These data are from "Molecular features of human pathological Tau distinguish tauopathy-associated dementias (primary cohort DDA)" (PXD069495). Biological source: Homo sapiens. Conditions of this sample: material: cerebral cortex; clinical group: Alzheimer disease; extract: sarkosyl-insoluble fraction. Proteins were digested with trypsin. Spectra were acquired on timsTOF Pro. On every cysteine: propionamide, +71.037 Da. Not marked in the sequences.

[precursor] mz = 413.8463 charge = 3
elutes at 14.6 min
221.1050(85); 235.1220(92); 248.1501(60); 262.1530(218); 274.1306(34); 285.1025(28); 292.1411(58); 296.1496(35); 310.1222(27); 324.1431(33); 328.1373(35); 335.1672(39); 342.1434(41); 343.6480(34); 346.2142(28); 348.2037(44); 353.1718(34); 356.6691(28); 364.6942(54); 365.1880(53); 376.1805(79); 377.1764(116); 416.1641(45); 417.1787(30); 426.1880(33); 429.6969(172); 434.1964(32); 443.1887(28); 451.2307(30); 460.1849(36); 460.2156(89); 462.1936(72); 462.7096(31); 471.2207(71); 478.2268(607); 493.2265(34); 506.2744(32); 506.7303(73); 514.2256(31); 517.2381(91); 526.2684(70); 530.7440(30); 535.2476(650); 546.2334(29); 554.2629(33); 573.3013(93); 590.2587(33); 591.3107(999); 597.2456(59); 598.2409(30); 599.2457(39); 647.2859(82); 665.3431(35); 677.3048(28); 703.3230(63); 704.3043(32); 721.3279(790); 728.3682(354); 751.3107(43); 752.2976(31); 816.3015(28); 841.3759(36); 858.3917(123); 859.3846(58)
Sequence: YAM[+15.9949]HWGTDSR 0.99
Mods: oxidation on M3
Bond coverage: 6 of 9
Precursor neutral mass: 1238.517 Da
Peptide ends: one end was not made by the enzyme
Order taken from the database: Y1-M3, S9-R10
Fragment ions:
mz,ion
262.1530,y2
377.1764,y3
478.2268,y4
535.2476,y5
721.3279,y6
858.3917,y7
429.6969,y7^2
460.2156,y4-18
517.2381,y5-18
703.3230,y6-18
704.3043,y6-17
285.1025,int. M[+15.9949]H
460.1849,int. WGTD